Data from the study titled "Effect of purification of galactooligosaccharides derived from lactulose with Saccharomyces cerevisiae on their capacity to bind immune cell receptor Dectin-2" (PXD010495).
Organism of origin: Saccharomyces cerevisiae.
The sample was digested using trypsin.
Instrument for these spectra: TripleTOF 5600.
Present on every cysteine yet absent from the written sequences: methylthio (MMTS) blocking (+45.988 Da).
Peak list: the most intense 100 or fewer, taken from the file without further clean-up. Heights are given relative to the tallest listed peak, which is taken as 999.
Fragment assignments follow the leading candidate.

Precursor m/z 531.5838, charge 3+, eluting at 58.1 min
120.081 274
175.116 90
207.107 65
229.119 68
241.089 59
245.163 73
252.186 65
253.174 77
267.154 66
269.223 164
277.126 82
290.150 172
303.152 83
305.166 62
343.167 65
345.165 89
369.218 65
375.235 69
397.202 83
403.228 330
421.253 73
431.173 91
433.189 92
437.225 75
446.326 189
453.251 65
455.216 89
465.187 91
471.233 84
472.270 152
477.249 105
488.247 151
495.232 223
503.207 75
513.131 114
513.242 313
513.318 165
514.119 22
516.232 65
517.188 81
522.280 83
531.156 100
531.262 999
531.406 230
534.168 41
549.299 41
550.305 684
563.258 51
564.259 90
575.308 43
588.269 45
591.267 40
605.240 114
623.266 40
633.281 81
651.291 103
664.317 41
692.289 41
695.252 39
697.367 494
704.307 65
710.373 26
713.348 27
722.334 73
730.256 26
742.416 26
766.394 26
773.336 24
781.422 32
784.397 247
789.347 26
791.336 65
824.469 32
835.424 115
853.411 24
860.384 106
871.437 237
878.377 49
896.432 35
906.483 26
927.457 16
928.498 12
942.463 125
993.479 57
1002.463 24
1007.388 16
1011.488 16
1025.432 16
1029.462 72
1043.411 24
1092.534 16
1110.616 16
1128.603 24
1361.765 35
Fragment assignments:
F immonium: 120.081
y1: 175.116
y2: 290.150
y3: 403.228
b4: 465.187
y4: 550.305
b5: 564.259
b6-H2O: 633.281
b6: 651.291
y5: 697.367
b7-H2O: 704.307
b7: 722.334
y6-H2O: 766.394
y6: 784.397
b8-H2O: 791.336
y7-H2O: 853.411
y7: 871.437
b9-H2O: 878.377
y8: 942.463
y9-H2O: 1011.488
b10-H2O: 1025.432
Ranking:
1. MGFEVSASSFFLDR	99%
Mods: none
Formula: C72H105N17O22S
Calculated monoisotopic mass: 1591.7341 Da
Backbone bonds with an ion: 10 of 13
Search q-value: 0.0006
Order not fixed by the main ion series: M1-E4